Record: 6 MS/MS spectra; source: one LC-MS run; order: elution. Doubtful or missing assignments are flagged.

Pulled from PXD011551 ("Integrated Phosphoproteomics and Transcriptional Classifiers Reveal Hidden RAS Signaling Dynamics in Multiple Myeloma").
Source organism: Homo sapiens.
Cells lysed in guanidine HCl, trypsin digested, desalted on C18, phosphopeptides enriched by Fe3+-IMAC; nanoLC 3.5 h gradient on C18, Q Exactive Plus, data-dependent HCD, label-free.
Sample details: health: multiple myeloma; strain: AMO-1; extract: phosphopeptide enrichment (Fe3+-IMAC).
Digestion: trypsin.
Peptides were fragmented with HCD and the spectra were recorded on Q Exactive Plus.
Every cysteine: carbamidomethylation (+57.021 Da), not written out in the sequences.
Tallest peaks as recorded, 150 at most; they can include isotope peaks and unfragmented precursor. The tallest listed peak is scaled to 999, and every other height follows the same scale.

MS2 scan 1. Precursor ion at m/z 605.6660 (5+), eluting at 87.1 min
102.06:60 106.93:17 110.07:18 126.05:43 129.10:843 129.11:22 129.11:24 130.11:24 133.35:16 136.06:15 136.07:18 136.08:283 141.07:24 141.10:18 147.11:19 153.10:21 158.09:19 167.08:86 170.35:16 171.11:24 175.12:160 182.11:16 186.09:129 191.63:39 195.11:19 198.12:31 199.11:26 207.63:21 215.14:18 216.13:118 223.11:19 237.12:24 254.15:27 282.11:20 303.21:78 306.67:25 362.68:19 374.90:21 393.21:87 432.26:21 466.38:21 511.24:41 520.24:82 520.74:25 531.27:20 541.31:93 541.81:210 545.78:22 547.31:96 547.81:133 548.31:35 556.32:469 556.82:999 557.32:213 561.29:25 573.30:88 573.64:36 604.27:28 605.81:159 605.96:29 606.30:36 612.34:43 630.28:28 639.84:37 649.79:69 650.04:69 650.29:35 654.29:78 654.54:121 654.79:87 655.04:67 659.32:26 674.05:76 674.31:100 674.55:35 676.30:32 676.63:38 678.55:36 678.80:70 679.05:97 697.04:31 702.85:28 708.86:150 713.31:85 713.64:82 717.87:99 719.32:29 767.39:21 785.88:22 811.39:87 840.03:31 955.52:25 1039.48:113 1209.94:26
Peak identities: 136.08 [imm(Y)]; 175.12 [y1]; 216.13 [b2]; 1039.48 [y8]; 393.21 [b4-NH3]; 811.39 [y6]; 520.24 [y8²⁺]; 303.21 [y2]; 678.80 [b12-H3PO4²⁺]; 102.06 [imm(E)]; 511.24 [y8-H2O²⁺]; 198.12 [b2-H2O]; 254.15 [b5²⁺]; 199.11 [b2-NH3]; 561.29 [y4]; 520.74 [y8²⁺ 13C]; 129.11 [imm(R)]; 785.88 [y12²⁺]; 207.63 [y3-H2O²⁺]; 432.26 [y3]; 158.09 [y1-NH3]; 362.68 [y5²⁺]
Interpretation: SKPPPTYES(+79.97)EEEDKCKPMSYEEKR
Estimated confidence: doubtful
Runners-up: SKPPPTY(+79.97)ESEEEDKCKPMSYEEKR - doubtful; SKPPPT(+79.97)YESEEEDKCKPMSYEEKR - doubtful
These differ only in where the modification sits.

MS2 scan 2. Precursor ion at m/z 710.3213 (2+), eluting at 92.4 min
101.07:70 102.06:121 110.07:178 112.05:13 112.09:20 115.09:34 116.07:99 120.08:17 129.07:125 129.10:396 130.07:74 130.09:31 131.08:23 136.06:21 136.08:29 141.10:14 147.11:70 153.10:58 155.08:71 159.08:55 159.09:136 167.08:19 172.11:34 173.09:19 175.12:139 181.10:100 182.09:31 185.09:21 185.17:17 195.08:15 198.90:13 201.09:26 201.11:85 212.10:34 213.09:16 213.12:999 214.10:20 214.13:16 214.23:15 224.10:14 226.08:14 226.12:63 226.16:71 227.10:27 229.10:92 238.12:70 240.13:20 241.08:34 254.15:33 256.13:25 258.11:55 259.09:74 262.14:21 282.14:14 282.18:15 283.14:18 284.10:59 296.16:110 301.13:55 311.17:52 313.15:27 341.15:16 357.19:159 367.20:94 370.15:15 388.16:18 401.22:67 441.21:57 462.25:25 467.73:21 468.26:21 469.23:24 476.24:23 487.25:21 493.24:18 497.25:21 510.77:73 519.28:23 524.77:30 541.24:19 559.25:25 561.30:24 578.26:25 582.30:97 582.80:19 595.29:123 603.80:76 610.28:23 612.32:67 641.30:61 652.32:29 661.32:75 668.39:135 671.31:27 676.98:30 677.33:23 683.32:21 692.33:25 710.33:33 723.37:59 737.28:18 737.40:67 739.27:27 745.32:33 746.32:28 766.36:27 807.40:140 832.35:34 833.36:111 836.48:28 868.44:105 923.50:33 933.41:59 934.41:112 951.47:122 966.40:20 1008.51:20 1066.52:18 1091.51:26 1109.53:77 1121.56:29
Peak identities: 213.12 [y2]; 357.19 [internal PMK]; 807.40 [y8-H3PO4]; 595.29 [b6-NH3]; 296.16 [y3-H3PO4]; 116.07 [y1]; 582.30 [y11-H3PO4²⁺]; 367.20 [y4-H3PO4]; 603.80 [b12-H3PO4²⁺]; 101.07 [imm(Q)]; 238.12 [b3-H2O]; 612.32 [b6]; 441.21 [internal PNTQ]; 159.08 [b2]; 313.15 [internal PNT]; 256.13 [b3]; 131.08 [a2]; 497.25 [b5-H2O]; 582.80 [y11-H3PO4²⁺ 13C]; 214.13 [y2 13C]
Interpretation: GTPMKPNTQAT(+79.97)PP
Estimated confidence: fairly confident

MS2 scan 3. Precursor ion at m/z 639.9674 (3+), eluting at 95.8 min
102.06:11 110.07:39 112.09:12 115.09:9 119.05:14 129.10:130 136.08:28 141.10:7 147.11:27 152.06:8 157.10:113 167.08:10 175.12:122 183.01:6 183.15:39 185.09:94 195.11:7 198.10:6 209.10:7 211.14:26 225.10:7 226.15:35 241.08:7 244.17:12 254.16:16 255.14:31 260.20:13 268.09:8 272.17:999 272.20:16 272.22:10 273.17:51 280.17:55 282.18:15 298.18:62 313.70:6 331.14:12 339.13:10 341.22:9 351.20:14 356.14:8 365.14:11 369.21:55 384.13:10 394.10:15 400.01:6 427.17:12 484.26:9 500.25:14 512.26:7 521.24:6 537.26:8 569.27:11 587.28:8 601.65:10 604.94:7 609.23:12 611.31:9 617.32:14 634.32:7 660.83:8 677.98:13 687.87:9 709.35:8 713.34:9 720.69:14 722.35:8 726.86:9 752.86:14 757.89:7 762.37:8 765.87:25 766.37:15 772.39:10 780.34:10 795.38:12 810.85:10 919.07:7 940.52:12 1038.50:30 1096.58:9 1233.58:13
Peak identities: 272.17 [y2]; 175.12 [y1]; 157.10 [a2]; 185.09 [b2]; 298.18 [b3]; 369.21 [b4]; 280.17 [b3-H2O]; 273.17 [y2 13C]; 110.07 [imm(H)]; 183.15 [internal PL-CO]; 255.14 [y2-NH3]; 1038.50 [b11]; 211.14 [internal PL]; 254.16 [y2-H2O]; 282.18 [internal PLA]; 351.20 [b4-H2O]; 617.32 [y12-H3PO4²⁺]; 500.25 [b5]; 112.09 [imm(R-NH3)]; 795.38 [b8]; 427.17 [internal AMSH]; 569.27 [b6-H2O]; 810.85 [y15²⁺]; 167.08 [b2-H2O]; 341.22 [a4]; 1096.58 [y11-H3PO4]; 484.26 [y4]; 660.83 [y13-H3PO4²⁺]; 356.14 [internal MSH]; 587.28 [b6]; 225.10 [internal SH]; 634.32 [b13²⁺]; 209.10 [internal HA]
Interpretation: SPLAMSHASGVKTS(+79.97)PDPR
Estimated confidence: leaning
Runners-up: SPLAMSHASGVKT(+79.97)SPDPR - doubtful
These differ only in where the modification sits.

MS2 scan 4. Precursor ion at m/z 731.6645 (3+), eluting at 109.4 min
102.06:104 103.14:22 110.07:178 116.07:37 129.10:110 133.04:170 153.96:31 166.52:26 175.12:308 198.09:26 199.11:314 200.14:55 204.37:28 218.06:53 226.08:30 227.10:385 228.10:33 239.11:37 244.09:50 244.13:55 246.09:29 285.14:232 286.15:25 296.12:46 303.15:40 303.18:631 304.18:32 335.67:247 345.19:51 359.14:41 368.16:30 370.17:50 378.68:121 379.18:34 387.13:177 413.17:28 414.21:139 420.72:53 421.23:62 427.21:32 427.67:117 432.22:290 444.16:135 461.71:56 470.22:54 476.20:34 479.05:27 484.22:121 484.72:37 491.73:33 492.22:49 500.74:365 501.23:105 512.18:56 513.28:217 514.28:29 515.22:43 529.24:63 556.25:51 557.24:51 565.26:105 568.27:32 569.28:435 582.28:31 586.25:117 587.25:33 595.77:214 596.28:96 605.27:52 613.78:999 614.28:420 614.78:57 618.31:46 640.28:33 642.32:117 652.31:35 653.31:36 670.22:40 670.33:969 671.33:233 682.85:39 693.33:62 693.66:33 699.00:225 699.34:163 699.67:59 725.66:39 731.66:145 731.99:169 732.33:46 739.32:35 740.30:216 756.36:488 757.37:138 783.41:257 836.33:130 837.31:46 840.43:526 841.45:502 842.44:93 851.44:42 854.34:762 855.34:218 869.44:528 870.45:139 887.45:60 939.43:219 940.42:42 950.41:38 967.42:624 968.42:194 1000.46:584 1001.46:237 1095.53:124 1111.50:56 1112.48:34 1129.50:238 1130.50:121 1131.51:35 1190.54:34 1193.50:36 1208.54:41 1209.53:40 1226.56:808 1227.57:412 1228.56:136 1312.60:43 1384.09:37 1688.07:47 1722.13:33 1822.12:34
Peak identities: 613.78 [y10²⁺]; 670.33 [y5]; 1226.56 [y10]; 854.34 [b7]; 303.18 [y2]; 967.42 [b8]; 1000.46 [y8]; 869.44 [b8-H3PO4]; 840.43 [y7]; 756.36 [b7-H3PO4]; 569.28 [y4]; 614.28 [y10²⁺ 13C]; 1227.57 [y10 13C]; 227.10 [internal PE]; 500.74 [y8²⁺]; 199.11 [internal PE-CO]; 175.12 [y1]; 432.22 [y3]; 783.41 [y6]; 335.67 [y5²⁺]; 1129.50 [y9]; 1001.46 [y8 13C]; 671.33 [y5 13C]; 285.14 [y4²⁺]; 699.00 [p-H3PO4³⁺]; 939.43 [a8]; 855.34 [b7 13C]; 513.28 [b5-H3PO4]; 740.30 [b6]; 968.42 [b8 13C]; 110.07 [imm(H)]; 387.13 [internal PEC]; 133.04 [imm(C(cam))]; 731.99 [p³⁺ 13C]; 699.34 [p-H3PO4³⁺ 13C]; 731.66 [p³⁺]; 414.21 [b4-H3PO4]; 870.45 [b8-H3PO4 13C]; 757.37 [b7-H3PO4 13C]; 1228.56 [y10 13C2]; 444.16 [internal PECG]; 836.33 [b7-H2O]; 1095.53 [b10-H3PO4]; 378.68 [b7-H3PO4²⁺]; 484.22 [b8²⁺]; 642.32 [b6-H3PO4]; 427.67 [b7²⁺]; 565.26 [y9²⁺]; 102.06 [imm(E)]; 699.67 [p-H3PO4³⁺ 13C2]; 512.18 [b4]; 1111.50 [y9-H2O]; 218.06 [internal CG]; 420.72 [y7²⁺]; 605.27 [y10-NH3²⁺]; 557.24 [internal PECGI]; 556.25 [y9-H2O²⁺]; 345.19 [b3]; 244.09 [internal EN]; 492.22 [y8-NH3²⁺]; 732.33 [p³⁺ 13C2]; 837.31 [b7-NH3]; 1312.60 [b12-H3PO4]; 1208.54 [y10-H2O]; 725.66 [p-H2O³⁺]; 239.11 [internal TH]; 484.72 [b8²⁺ 13C]; 653.31 [y5-NH3]; 652.31 [y5-H2O]; 1112.48 [y9-NH3]; 379.18 [b7-H3PO4²⁺ 13C]; 491.73 [y8-H2O²⁺]; 228.10 [internal PE 13C]; 304.18 [y2 13C]; 368.16 [internal THE]; 226.08 [internal EN-H2O]; 514.28 [b5-H3PO4 13C]; 286.15 [y2-NH3]
Interpretation: STRS(+79.97)VENLPECGITHEQR
Estimated confidence: fairly confident

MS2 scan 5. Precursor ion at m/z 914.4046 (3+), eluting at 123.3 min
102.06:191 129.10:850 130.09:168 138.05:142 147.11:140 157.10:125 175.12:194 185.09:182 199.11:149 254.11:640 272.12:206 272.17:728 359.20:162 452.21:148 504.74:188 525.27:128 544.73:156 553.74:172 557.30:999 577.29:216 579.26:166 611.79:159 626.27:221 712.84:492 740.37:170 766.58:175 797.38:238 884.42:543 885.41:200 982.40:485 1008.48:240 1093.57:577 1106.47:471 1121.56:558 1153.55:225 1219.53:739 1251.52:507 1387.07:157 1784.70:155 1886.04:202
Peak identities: 557.30 [y5]; 1219.53 [b12]; 272.17 [y2]; 254.11 [internal PSS-H2O]; 1121.56 [b12-H3PO4]; 884.42 [y10-H3PO4]; 1251.52 [y13]; 712.84 [y16-H3PO4²⁺]; 982.40 [y10]; 1106.47 [b11]; 1008.48 [b11-H3PO4]; 797.38 [y9-H3PO4]; 1153.55 [y13-H3PO4]; 626.27 [y13²⁺]; 577.29 [y13-H3PO4²⁺]; 272.12 [internal PSS]; 175.12 [y1]; 504.74 [b11-H3PO4²⁺]; 185.09 [internal PS]; 553.74 [b11²⁺]; 740.37 [y8-H3PO4]; 359.20 [y3]; 544.73 [b11-H2O²⁺]; 199.11 [internal PT]; 525.27 [internal PRPSS]; 157.10 [internal PS-CO]
Interpretation: ATAS(+79.97)PRPSSGNIPSSPTASGGGS(+79.97)PTSPR
Estimated confidence: leaning
Runners-up: AT(+79.97)ASPRPSSGNIPSSPTASGGGS(+79.97)PTSPR - doubtful; ATASPRPS(+79.97)SGNIPSSPTASGGGS(+79.97)PTSPR - doubtful; ATASPRPSS(+79.97)GNIPSSPTASGGGS(+79.97)PTSPR - doubtful
These differ only in where the modification sits.

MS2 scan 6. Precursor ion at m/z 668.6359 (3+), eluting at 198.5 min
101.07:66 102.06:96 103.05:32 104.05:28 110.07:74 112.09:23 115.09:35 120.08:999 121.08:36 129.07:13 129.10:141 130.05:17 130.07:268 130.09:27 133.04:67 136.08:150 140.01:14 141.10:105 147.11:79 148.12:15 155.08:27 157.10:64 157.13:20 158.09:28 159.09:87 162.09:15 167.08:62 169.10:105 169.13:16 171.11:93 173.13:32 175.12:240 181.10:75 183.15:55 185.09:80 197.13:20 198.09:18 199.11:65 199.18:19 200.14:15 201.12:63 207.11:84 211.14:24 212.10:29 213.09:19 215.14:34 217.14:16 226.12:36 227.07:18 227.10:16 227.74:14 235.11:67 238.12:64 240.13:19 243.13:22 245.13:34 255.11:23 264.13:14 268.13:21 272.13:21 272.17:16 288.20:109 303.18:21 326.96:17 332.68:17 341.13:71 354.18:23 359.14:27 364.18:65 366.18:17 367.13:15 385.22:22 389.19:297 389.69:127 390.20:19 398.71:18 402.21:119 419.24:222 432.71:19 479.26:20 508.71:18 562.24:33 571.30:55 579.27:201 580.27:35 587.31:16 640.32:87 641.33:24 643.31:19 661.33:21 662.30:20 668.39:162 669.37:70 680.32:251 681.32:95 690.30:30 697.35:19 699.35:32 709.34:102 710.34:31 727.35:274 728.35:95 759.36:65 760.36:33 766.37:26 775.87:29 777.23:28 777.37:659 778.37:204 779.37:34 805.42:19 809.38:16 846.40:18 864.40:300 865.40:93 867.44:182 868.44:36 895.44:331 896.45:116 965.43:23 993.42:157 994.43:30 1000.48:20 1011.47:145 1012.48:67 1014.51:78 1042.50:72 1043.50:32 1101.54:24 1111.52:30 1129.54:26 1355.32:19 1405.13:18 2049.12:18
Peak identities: 120.08 [imm(F)]; 777.37 [y6]; 895.44 [b8-H3PO4]; 864.40 [y7]; 389.19 [y6²⁺]; 727.35 [b6-H3PO4]; 680.32 [y5]; 175.12 [y1]; 419.24 [y3]; 778.37 [y6 13C]; 579.27 [y4]; 993.42 [b8]; 1011.47 [y8]; 389.69 [y6²⁺ 13C]; 402.21 [y3-NH3]; 896.45 [b8-H3PO4 13C]; 141.10 [internal PA-CO]; 169.10 [internal PA]; 728.35 [b6-H3PO4 13C]; 681.32 [y5 13C]; 171.11 [internal PT-CO]; 865.40 [y7 13C]; 159.09 [imm(W)]; 640.32 [b5-H2O]; 207.11 [internal FS-CO]; 185.09 [internal SP]; 181.10 [internal PT-H2O]; 1042.50 [b9-H3PO4]; 341.13 [internal PTC-H2O]; 133.04 [imm(C(cam))]; 1012.48 [y8 13C]; 235.11 [internal FS]; 364.18 [b6-H3PO4²⁺]; 199.11 [internal PT]; 759.36 [y6-H2O]; 157.10 [internal SP-CO]; 167.08 [internal SP-H2O]; 571.30 [b4]; 121.08 [imm(F) 13C]; 580.27 [y4 13C]; 245.13 [internal PF]; 779.37 [y6 13C2]; 562.24 [y4-NH3]; 994.43 [b8 13C]; 158.09 [y1-NH3]; 359.14 [internal PTC]; 1129.54 [b10-H3PO4]; 641.33 [b5-H2O 13C]; 112.09 [imm(R-NH3)]; 255.11 [b2-NH3]; 385.22 [b3]; 272.13 [b2]; 662.30 [y5-H2O]; 432.71 [y7²⁺]; 390.20 [y6²⁺ 13C2]; 846.40 [y7-H2O]
Interpretation: DRLWSS(+79.97)PAFSPTCPFR
Estimated confidence: tentative
Runners-up: DRLWS(+79.97)SPAFSPTCPFR - tentative
These differ only in where the modification sits.